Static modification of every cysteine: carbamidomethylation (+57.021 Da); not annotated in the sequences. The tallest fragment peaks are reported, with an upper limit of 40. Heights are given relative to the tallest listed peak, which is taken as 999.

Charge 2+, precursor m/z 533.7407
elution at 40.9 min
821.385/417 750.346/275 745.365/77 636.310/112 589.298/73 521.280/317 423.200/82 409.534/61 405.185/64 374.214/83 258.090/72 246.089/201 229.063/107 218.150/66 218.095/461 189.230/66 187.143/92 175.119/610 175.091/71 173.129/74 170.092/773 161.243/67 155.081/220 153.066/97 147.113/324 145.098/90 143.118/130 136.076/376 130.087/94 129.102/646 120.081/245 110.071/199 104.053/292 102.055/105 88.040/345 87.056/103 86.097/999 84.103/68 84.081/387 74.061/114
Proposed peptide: NMANDFAQR (99%)
Precursor error: +0.6 ppm
Intensity explained: 39%
Cleavages seen: 6 of 8
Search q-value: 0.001
Neutral mass: 1065.467 Da
Residues the ladder does not order: N1-M2, A7-Q8
Fragment annotation:
| m/z | ion |
|---|---|
| 175.12 | y1 |
| 218.10 | a2 |
| 821.39 | y7 |
| 88.04 | imm. D |
| 521.28 | y4 |
| 104.05 | imm. M |
| 750.35 | y6 |
| 120.08 | imm. F |
| 246.09 | b2 |
| 636.31 | y5 |
| 229.06 | b2-NH3 |
| 87.06 | a1 |
| 374.21 | y3 |

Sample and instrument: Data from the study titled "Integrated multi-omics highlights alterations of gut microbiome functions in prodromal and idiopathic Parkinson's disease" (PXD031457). Proteins were proteolysed with trypsin. Data were collected on Q Exactive HF.